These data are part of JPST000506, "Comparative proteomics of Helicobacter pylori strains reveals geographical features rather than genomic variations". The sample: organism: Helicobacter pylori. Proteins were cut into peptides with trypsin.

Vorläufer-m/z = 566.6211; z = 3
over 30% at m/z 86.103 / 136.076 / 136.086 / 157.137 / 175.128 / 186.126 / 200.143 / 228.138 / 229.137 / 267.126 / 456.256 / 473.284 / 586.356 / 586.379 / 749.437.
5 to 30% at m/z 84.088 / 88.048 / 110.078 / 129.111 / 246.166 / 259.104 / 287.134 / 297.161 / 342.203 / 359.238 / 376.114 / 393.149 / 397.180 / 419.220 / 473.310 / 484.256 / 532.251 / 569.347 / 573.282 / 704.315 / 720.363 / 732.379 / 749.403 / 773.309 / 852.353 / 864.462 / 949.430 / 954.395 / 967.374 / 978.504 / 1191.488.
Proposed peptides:
1. GKEEIYNDYLNIAR	0.99
Modified residues: none | Formula: C75H116N20O25 | Monoisotopic mass: 1696.8420 Da | Share of listed intensity explained: 39% | Cleavages seen: 7 of 13 | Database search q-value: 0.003 | Protein: ATP/GTP-binding protein (HG562_02075, A0AAE7P8A5) | Organism: Helicobacter pylori | Measured neutral mass: 1696.841 Da | Order taken from the database: G1-K2, E3-Y6, I12-R14
Annotated peaks:
immonium R	129.111
immonium Y	136.076
b2	186.126
y2-NH3	229.137
b3-H2O	297.161
y3-NH3	342.203
y3	359.238
y4-NH3	456.256
y4	473.284
y5-NH3	569.347
y5	586.356
b6	720.363
y6	749.437
y7	864.462
b8	949.430
y8	978.504